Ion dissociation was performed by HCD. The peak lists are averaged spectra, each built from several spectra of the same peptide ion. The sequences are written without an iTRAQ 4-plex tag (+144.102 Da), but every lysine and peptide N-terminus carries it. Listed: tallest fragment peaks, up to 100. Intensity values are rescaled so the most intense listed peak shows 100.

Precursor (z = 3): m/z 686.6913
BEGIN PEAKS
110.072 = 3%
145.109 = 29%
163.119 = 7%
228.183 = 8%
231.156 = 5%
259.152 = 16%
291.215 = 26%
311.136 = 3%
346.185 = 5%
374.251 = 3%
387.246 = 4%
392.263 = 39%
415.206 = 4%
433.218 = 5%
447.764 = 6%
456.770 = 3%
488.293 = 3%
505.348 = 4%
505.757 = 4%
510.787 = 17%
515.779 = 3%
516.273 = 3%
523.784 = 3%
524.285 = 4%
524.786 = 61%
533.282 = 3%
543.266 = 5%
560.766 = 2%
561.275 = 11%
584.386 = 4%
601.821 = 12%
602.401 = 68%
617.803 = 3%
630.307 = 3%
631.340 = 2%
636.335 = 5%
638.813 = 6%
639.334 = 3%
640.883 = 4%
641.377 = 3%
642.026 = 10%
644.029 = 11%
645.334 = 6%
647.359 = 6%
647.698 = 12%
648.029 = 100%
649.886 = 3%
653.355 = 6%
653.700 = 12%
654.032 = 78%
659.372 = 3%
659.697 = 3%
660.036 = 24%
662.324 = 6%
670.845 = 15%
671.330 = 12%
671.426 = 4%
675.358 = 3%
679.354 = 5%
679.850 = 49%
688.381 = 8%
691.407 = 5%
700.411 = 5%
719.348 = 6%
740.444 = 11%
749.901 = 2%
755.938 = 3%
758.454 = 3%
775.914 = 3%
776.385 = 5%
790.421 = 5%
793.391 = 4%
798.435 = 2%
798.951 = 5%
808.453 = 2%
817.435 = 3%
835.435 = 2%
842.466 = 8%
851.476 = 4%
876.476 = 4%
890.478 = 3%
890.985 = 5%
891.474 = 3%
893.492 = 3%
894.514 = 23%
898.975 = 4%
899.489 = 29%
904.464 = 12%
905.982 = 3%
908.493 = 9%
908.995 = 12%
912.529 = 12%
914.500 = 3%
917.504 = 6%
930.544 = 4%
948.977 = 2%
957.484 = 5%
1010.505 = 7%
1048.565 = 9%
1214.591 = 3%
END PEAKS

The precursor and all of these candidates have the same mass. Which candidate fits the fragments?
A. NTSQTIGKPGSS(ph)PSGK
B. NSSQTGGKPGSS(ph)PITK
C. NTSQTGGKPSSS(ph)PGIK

Choice B (NSSQTGGKPGSS(ph)PITK).

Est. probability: 0.90
Alternatives: NSSQTGGKPGS(ph)SPITK [0.10]
Matched peaks, taking the likeliest candidate: 145.109 = tag ion; 231.156 = a1; 259.152 = b1; 291.215 = y1; 346.185 = b2; 374.251 = y2-H2O; 387.246 = int(GGK); 392.263 = y2; 415.206 = b3-H2O; 433.218 = b3; 456.770 = y8-H3PO4(2+); 488.293 = int(TGGK); 505.348 = y3; 505.757 = y8(2+); 515.779 = b8-H2O(2+); 516.273 = b8-NH3(2+); 524.786 = b8(2+); 533.282 = a4; 543.266 = b4-H2O; 561.275 = b4; 584.386 = y4-H2O; 601.821 = b10(2+); 602.401 = y4; 636.335 = b11-H2O(2+); 645.334 = b11(2+); 649.886 = y11-H3PO4(2+); 654.032 = p-H3PO4(3+); 662.324 = b5; 671.426 = y5-H3PO4; 679.850 = b12-H3PO4(2+); 700.411 = y12-H3PO4(2+); 719.348 = b6; 758.454 = y6-H3PO4; 835.435 = b15-H3PO4(2+); 851.476 = y15-H3PO4(2+); 912.529 = y8-H3PO4; 1010.505 = y8; 1048.565 = b8